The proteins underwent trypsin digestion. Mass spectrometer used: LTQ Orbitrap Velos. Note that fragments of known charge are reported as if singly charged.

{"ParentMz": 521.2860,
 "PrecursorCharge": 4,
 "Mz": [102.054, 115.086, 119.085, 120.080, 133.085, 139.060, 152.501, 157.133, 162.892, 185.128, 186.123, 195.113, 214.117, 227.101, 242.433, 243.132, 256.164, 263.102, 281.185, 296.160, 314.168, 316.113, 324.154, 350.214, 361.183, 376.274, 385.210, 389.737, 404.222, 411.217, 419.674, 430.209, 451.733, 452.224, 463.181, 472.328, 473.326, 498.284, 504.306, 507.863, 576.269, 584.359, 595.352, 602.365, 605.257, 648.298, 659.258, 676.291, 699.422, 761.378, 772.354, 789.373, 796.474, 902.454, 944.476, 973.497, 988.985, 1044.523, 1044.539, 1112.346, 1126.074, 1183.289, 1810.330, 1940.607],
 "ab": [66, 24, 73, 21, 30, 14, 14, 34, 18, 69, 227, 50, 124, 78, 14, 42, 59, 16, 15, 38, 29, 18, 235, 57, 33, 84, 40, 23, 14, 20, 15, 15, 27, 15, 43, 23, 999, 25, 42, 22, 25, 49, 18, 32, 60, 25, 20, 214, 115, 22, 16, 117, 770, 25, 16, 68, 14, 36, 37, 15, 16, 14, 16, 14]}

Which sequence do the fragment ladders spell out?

The neutral mass is 2081.115 Da for the 4+ precursor at m/z 521.2860.

For the y series, read from the C-terminus and start from water plus a proton (19.018):
y1 376.274: +357.256 = K(+229.16)
y2 473.326: +97.052 = P
y3 602.365: +129.039 = E
y4 699.422: +97.057 = P
y5 796.474: +97.052 = P
From the last y ion up to MH+: 1285.65 = an open gap

The b ladder begins at 1.007 (a proton) and is read from the N-terminus:
b2 214.117: +213.110 = a gap that fits G + R, or N + V (order open)
b3 361.183: +147.066 = F
b5 605.257: +244.074 = a gap that fits D + E, or M(+15.99) + P (order open)
b6 676.291: +71.034 = A
b7 789.373: +113.082 = L/I
b8 902.454: +113.081 = L/I
b9 973.497: +71.043 = A
b10 1044.539: +71.042 = A

b 1044.539 plus y 796.474 differs from the neutral mass plus two protons by 242.12 = a gap that fits E + L/I, or N + Q (order open)

From these steps alone: <213.110>F<244.074>ALLAA<242.12>PPEPK[TMT6plex]. L = Leu or Ile.

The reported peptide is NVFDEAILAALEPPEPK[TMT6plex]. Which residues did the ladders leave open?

213.110 Da is NV, whose residues add up to 213.111.
244.074 Da is DE, whose residues add up to 244.070.
242.12 Da is LE, whose residues add up to 242.127.
The whole peptide comes to 2081.125 Da, against 2081.115 measured.

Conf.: 99%
Marked peaks:
376.274 y1
473.326 y2
602.365 y3
699.422 y4
350.214 y4 2+
796.474 y5
214.117 b2
361.183 b3
605.257 b5
676.291 b6
789.373 b7
902.454 b8
973.497 b9
1044.539 b10
584.359 y3-H2O
389.737 y5-H2O 2+
659.258 b6-NH3
772.354 b7-NH3
186.123 a2
648.298 a6
761.378 a7
157.133 int. AI-CO
185.128 int. AI
195.113 int. PP
227.101 int. EP
243.132 int. LE
256.164 int. LAA
263.102 int. FD
296.160 int. EAI-H2O
314.168 int. EAI
316.113 int. DEA
324.154 int. EPP
385.210 int. AALE
463.181 int. FDEA
102.054 imm(E)
120.080 imm(F)